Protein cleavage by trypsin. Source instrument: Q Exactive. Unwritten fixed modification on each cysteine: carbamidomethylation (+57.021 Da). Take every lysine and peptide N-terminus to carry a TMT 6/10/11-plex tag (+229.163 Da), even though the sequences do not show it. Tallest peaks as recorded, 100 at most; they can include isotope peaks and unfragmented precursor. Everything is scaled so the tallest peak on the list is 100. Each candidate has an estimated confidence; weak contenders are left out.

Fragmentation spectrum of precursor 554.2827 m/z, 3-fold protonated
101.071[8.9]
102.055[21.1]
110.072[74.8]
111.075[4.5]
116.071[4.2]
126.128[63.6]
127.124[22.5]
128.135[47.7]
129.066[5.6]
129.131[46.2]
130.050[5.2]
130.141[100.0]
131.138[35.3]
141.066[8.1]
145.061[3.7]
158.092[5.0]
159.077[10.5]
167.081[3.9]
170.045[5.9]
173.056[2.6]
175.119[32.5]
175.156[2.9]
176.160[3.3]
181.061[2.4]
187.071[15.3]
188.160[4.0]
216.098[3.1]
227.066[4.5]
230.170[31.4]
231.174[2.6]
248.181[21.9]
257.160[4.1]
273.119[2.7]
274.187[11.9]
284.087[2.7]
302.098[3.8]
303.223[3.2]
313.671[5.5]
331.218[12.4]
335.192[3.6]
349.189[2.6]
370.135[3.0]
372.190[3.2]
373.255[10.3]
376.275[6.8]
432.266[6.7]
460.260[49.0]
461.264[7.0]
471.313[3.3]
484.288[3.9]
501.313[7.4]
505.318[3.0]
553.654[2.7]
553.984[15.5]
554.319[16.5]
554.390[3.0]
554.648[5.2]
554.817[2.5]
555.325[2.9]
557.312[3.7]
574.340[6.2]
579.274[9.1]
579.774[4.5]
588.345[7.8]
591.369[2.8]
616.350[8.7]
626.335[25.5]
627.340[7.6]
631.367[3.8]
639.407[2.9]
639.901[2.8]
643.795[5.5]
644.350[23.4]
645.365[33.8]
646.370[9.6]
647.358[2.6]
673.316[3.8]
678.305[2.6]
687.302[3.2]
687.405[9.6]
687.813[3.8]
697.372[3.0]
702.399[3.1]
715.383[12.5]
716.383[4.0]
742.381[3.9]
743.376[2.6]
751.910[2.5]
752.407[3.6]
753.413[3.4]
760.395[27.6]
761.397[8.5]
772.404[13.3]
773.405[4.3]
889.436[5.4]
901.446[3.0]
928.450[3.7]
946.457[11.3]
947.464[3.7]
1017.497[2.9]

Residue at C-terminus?
Arginine, R.

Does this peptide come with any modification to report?
Modifications to report: none.

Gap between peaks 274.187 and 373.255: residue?
The spacing of 99.068 matches valine (V), whose residue mass is 99.068.

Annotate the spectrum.
y1+ +R 175.119, y2+ +V 274.187, y3+ +V 373.255, y4+ +Q 501.313, y5+ +S 588.345, y6+ +G 645.365, y7+ +D 760.395, y8+ +E 889.436, y9+ +G 946.457, y10+ +A 1017.497, b1+ +T 331.218, b2+ +E 460.260, b3+ +P 557.312, b4+ +S 644.350, b5+ +A 715.383, b6+ +G 772.404, b7+ +E 901.446, y1-NH3+ 158.092, y2-NH3+ 257.160, y4-NH3+ 484.288, y7-H2O+ 742.381, y7-NH3++ 372.190, y9-H2O+ 928.450, b4-H2O+ 626.335, b5-H2O+ 697.372, a1+ 303.223, a2+ 432.266, a4+ 616.350, AG internal 129.066, SA-H2O internal 141.066, GS internal 145.061, SA internal 159.077, DG internal 173.056, GE internal 187.071, SQ internal 216.098, GSQ internal 273.119, GED-H2O internal 284.087, GED internal 302.098, imm(Q) 101.071, imm(E) 102.055, tag ion 230.170, tag reporter 126.128, tag reporter 127.124, tag reporter 128.135, tag reporter 129.131, tag reporter 130.141, tag reporter 131.138, tag ion M+1 231.174, b2+ M+1 461.264, b4-H2O+ M+1 627.340, y6+ M+1 646.370, b5+ M+1 716.383, y7+ M+1 761.397, b6+ M+1 773.405, y9+ M+1 947.464

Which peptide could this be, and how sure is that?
{"TEPSAGEDGSQVVR": "almost certain, 99%"}

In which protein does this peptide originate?
Coagulation factor X (F10, P00743), residues 220 to 233; it is shared, with other genes numbering 1.